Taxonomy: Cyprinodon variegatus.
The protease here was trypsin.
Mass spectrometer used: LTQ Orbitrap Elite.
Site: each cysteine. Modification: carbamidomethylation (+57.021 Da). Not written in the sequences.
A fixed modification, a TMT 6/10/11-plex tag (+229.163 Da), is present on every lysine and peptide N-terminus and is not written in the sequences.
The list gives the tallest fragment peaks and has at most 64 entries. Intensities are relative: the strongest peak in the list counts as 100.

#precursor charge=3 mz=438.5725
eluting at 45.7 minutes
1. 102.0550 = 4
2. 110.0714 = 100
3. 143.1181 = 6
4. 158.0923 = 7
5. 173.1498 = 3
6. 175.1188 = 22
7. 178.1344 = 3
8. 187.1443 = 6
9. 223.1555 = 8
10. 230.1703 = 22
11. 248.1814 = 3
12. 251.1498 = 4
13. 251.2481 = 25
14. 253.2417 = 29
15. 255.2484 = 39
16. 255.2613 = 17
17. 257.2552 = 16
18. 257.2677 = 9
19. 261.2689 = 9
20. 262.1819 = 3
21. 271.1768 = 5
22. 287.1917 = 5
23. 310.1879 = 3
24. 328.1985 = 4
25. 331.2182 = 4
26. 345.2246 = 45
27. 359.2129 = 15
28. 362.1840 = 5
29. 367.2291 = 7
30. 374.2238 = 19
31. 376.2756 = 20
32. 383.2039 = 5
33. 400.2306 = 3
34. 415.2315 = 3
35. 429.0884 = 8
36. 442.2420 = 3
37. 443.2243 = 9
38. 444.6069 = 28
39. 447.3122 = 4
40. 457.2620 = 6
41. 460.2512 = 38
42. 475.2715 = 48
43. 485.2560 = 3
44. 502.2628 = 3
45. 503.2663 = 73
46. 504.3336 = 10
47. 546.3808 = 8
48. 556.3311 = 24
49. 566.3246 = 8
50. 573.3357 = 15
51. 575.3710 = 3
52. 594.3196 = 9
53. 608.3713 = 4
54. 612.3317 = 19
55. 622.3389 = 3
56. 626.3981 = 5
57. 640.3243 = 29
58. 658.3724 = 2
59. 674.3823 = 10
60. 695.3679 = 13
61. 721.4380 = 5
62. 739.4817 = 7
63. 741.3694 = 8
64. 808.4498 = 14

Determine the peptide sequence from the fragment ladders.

Given a precursor m/z of 438.5725 and a charge of 3+, the neutral mass equals 1312.696 Da.

y ions read from the C-terminal end; the starting point is water plus a proton (19.018):
y1 175.1188: +156.1010 = R
y3 345.2246: +170.1058 = possibly A + V, or G + L/I
y4 460.2512: +115.0266 = a gap consistent with D
y5 573.3357: +113.0845 = L/I
y6 674.3823: +101.0466 = T
Delta (MH+ - last y): 639.32 = a gap (residues unknown)

b series, read from the N-terminus, beginning at a proton (1.007):
b1 287.1917: +286.1844 = G with the terminal +229.16
b2 374.2238: +87.0321 = S
b3 503.2663: +129.0425 = E
b4 640.3243: +137.0580 = H
b5 741.3694: +101.0451 = T

These steps get as far as GSEHTL<115.0266><170.1058>R, leaving the gaps open. I and L are not distinguished.

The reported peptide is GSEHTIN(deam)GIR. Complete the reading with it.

The gap of 115.0266 is N(deam), calculated 115.027.
The gap of 170.1058 is GI, calculated 170.106.
The whole peptide comes to 1312.694 Da, against 1312.696 measured.

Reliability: 99%
Fragment assignments:
102.06 → immonium E
110.07 → immonium H
158.09 → y1-NH3
175.12 → y1
230.17 → intact tag
271.18 → y2-NH3
287.19 → b1
328.20 → y3-NH3
345.22 → y3
362.18 → b5-H2O 2+
374.22 → b2
442.24 → y4-H2O
443.22 → y4-NH3
460.25 → y4
475.27 → a3
485.26 → b3-H2O
503.27 → b3
573.34 → y5
612.33 → a4
640.32 → b4
674.38 → y6
741.37 → b5